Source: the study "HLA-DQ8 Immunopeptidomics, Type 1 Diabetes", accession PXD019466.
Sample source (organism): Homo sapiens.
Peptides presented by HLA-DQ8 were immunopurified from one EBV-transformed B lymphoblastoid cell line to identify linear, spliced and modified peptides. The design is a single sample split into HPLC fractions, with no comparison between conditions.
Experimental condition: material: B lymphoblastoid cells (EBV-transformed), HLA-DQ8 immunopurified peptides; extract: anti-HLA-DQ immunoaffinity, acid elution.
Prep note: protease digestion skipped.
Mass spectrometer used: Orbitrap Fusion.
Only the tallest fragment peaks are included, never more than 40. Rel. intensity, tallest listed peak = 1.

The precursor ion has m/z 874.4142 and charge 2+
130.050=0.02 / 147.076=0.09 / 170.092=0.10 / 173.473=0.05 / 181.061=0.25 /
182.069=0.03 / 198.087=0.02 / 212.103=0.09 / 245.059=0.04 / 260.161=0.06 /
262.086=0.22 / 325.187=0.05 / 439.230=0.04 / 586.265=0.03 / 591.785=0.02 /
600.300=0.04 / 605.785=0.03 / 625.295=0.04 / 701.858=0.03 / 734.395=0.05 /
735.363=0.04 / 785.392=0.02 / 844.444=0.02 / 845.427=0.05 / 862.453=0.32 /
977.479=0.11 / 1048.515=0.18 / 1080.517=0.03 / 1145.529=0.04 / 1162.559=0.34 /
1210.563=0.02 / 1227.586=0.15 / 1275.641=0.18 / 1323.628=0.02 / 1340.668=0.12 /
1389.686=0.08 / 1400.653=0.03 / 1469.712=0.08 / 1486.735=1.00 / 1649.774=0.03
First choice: NM[Oxidation]PNLNADQRNGFIQ, probability 99%
Elemental formula: C72H114N24O25S
Error: +1.8 ppm
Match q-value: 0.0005
Taxon: Staphylococcus aureus
Neutral mass: 1746.814 Da
Order not shown by the fragments: N1-M2, R10-F13
Fragment ions:
- y1-NH3, 130.050
- y1, 147.076
- b2-CH4SO, 198.087
- int. PN, 212.103
- b2-NH3, 245.059
- y2, 260.161
- b2, 262.086
- int. PNL, 325.187
- int. PNLN, 439.230
- b5, 586.265
- int. PNLNAD, 625.295
- y6, 734.395
- y13-NH3^2+, 735.363
- y7-NH3, 845.427
- y7, 862.453
- y8, 977.479
- y9, 1048.515
- y10-NH3, 1145.529
- y10, 1162.559
- y11, 1275.641
- y12, 1389.686
- y13-NH3, 1469.712
- y13, 1486.735